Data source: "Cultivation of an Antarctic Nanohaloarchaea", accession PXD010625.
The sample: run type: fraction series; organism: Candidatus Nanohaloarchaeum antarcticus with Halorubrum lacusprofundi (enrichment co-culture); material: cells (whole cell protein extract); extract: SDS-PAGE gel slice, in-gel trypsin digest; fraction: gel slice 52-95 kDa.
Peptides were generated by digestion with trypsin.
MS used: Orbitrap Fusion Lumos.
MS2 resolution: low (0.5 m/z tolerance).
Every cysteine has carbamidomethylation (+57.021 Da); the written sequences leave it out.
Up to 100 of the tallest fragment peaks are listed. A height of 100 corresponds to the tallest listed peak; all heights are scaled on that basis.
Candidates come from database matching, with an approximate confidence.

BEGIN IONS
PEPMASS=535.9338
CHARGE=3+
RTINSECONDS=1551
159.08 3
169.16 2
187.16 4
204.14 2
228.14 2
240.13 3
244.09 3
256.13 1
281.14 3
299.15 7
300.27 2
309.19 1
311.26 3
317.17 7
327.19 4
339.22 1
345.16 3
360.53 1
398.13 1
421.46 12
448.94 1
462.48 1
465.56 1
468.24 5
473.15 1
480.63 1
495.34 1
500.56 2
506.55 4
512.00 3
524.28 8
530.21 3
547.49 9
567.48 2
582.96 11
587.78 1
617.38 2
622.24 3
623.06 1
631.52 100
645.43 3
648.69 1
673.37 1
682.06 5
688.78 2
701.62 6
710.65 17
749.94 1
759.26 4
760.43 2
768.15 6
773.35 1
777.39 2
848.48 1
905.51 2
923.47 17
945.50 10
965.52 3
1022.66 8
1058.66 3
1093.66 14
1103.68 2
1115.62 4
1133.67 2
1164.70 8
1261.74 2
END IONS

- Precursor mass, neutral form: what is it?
  Taking the proton mass 1.00728 off the m/z and then multiplying by 3 gives 1604.780 Da.

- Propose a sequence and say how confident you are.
  ADGTPAAVYDRGDLGK - almost certain

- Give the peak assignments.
  923.47 = y8; 1022.66 = y9; 512.00 = y9++; 1093.66 = y10; 547.49 = y10++; 1164.70 = y11; 582.96 = y11++; 1261.74 = y12; 631.52 = y12++; 421.46 = y12+++; 682.06 = y13++; 710.65 = y14++; 768.15 = y15++; 187.16 = b2; 244.09 = b3; 345.16 = b4; 905.51 = y8-H2O; 169.16 = b2-H2O; 327.19 = b4-H2O; 530.21 = precursor-H2O+++